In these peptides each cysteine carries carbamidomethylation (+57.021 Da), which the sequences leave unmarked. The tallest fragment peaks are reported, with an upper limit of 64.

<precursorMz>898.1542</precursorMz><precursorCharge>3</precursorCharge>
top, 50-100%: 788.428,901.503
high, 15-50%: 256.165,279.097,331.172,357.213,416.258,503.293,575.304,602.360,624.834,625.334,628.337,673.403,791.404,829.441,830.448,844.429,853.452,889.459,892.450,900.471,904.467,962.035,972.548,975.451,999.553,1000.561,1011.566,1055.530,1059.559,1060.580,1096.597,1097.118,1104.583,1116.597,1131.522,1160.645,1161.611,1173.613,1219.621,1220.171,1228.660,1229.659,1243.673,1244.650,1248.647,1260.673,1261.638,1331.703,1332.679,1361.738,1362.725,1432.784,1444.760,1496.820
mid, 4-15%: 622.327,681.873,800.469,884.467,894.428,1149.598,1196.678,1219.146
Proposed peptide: AALTQSLQAGHAVLASGGSALDAVSAAVR
Probability correct: 0.99
Calculated mass: 2691.4304 Da | Observed mass: 2691.441 Da
Interpreted peaks:
y9 901.503
y8 788.428
y13 1173.613
y14 1260.673
y10 972.548
y12 1116.597
y7 673.403
b13 1248.647
y15 1331.703
b12++ 575.304
y5 503.293
y6 602.360
y24++ 1104.583
y11 1059.559
b3 256.165
b14 1361.738
b15 1432.784
y4 416.258
b13++ iso1 625.334
y16 1444.760
b13++ 624.834
b4 357.213
b9 884.467
y26++ 1219.146
b12 1149.598
y14-NH3++ 622.327

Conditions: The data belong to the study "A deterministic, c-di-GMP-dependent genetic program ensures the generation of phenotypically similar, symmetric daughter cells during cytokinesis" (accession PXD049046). The sample originates from Myxococcus xanthus. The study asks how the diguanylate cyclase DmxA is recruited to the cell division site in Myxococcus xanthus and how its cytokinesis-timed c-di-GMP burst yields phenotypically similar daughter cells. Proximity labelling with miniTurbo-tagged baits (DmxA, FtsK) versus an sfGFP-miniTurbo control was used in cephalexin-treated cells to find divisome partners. Recorded for this sample: material: cells; treatment: biotin 100 µM and cephalexin 35 µg/ml; time: 4 h; medium: 1% CTT liquid medium; extract: streptavidin enrichment of biotinylated proteins, on-bead tryptic digest. Peptides were generated by digestion with trypsin. The instrument was Orbitrap Exploris 480, and the fragmentation method was HCD.